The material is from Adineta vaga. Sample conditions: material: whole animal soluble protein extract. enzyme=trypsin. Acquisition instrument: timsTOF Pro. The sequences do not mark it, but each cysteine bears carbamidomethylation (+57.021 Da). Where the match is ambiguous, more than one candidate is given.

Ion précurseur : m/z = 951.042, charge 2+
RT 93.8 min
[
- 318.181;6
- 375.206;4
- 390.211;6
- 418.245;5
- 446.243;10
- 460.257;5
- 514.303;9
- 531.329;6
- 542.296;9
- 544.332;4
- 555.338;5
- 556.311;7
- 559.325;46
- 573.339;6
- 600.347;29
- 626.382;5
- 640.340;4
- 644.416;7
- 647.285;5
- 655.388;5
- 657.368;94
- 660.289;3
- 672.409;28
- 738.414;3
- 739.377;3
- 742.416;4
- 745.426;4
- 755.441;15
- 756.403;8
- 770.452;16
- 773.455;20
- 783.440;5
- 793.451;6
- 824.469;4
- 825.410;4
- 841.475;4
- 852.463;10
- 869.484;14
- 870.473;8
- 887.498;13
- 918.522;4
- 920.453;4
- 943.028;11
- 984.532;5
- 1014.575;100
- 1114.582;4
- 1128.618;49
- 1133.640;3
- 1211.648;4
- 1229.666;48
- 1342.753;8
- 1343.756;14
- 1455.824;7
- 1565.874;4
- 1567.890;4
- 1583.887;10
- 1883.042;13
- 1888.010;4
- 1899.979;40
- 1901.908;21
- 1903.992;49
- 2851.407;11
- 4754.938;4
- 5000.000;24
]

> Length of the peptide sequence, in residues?
17 residues.

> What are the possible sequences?
AFVQLLTNPFIGPLTNR, probability 99%

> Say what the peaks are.
318.181 b3, 390.211 y3, 418.245 a4, 446.243 b4, 531.329 a5, 542.296 b5-NH3, 559.325 b5, 600.347 y5, 640.340 y6-NH3, 644.416 a6, 655.388 b6-NH3, 657.368 y6, 672.409 b6, 755.441 b7-H2O, 770.452 y7, 773.455 b7, 783.440 y14-H2O++, 869.484 b8-H2O, 870.473 b8-NH3, 887.498 b8, 1014.575 y9, 1114.582 b10-NH3, 1128.618 y10, 1211.648 y11-H2O, 1229.666 y11, 1342.753 y12, 1455.824 y13, 1565.874 y14-H2O, 1583.887 y14

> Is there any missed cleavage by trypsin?
No.